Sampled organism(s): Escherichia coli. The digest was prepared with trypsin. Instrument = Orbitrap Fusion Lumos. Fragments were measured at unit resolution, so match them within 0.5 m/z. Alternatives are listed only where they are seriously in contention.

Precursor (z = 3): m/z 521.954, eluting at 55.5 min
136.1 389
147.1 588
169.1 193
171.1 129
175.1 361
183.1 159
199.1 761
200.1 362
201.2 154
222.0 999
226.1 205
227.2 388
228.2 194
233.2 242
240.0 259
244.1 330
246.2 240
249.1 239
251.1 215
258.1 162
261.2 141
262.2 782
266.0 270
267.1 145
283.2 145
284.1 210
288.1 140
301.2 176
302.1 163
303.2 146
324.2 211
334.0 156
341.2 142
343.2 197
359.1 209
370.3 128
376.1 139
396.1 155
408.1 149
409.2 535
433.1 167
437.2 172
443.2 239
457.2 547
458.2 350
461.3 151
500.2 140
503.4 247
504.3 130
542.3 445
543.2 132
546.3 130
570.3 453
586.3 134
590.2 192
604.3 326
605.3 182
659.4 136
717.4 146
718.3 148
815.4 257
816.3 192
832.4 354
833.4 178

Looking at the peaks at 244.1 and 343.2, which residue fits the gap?
Observed 99.1, residue mass 99.1, matched to valine (V).

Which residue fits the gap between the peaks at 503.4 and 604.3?
The residue matching the gap of 100.9 is threonine (T), residue mass 101.0.

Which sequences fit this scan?
1. RSVNIFDKTGAEVK (confidence 0.99)

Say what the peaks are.
  147.1 y1
  457.2 b4
  570.3 b5
  832.4 b7
  244.1 b2
  604.3 y6
  503.4 y5
  246.2 y2
  226.1 b2-H2O
  343.2 b3
  833.4 b7 isotope
  717.4 b6
  586.3 y6-H2O or b11-H2O++

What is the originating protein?
Glutamine--fructose-6-phosphate aminotransferase [isomerizing] (glmS, Q8XEG2), residues 218 to 231.

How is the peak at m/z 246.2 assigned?
Identity of m/z 246.2: y2 - the last 2 residues (VK), charge 1+.